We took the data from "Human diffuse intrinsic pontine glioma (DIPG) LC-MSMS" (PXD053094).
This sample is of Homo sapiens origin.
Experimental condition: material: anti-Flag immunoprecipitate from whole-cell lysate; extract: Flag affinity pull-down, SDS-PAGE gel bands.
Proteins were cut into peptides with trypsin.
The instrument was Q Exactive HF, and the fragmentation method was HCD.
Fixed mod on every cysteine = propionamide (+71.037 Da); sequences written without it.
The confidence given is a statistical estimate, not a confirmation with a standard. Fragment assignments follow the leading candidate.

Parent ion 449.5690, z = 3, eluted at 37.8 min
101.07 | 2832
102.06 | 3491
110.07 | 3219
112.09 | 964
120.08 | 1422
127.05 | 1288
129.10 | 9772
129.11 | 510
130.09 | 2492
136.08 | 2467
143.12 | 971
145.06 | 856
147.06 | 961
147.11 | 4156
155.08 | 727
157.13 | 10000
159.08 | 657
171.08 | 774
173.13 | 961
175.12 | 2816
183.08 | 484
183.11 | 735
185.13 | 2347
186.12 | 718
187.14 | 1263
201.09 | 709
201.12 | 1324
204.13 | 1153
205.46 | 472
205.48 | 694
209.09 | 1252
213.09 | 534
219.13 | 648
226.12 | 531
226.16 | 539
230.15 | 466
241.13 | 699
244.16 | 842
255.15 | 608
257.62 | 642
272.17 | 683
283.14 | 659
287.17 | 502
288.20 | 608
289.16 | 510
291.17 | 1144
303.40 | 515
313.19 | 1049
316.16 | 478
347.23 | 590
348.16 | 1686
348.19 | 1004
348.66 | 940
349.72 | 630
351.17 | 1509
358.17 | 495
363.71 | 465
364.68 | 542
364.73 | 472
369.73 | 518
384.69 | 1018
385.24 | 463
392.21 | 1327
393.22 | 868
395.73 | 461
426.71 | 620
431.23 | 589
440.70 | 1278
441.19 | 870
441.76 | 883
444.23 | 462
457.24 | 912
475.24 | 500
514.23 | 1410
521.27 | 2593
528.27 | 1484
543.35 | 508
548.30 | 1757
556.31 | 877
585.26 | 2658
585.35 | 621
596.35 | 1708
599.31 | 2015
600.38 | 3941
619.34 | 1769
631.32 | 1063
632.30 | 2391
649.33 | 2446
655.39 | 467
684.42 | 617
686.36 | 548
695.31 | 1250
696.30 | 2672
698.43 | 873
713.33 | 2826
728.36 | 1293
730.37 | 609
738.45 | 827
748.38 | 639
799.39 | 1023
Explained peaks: E immonium 102.06 | y1-H2O 129.10 | y1-NH3 130.09 | y1 147.11 | b3-NH3²⁺ 171.08 | y2-H2O 186.12 | y2 204.13 | b2-NH3 226.12 | y3 291.17 | b3 358.17 | b7²⁺ 364.68 | y5-H2O 431.23 | b4 457.24 | b5 528.27 | y6 548.30 | b6 599.31 | y7 619.34 | b7 728.36 | y8-H2O 730.37 | y8 748.38 | b8 799.39
Proposed peptide: NKDVAAEAVTGSGK
Confidence: 99%
Runners-up: n/a
Mods: none | Monoisotopic mass: 1345.6838 Da | Share of listed intensity explained: 28% | Cleavages seen: 9 of 13 | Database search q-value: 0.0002 | Protein match: ATP-dependent RNA helicase DDX55 (DDX55, Q8NHQ9) | Position in protein: 46-59 | Precursor neutral mass: 1345.685 Da | Residues the ladder does not order: N1-D3, V9-G11